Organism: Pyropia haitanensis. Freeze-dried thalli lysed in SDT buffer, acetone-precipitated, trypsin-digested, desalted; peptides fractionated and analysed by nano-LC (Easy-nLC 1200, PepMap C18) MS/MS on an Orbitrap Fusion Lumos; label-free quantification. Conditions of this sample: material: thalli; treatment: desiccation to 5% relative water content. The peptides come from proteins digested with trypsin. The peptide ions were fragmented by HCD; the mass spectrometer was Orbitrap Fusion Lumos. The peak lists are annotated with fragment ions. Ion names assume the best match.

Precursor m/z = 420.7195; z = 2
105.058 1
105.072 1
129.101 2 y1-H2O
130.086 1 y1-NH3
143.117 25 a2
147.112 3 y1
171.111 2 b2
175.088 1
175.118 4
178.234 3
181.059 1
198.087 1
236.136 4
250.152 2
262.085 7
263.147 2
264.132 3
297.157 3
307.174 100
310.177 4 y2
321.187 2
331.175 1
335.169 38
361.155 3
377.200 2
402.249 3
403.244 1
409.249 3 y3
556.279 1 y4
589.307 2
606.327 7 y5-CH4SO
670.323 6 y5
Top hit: GINM(+15.99)VYK
Match confidence: confident
Mods: oxidation on M4
Formula: C37H61N9O11S
Explained intensity: 23%
Bond coverage: 5 of 6
Neutral mass: 839.424 Da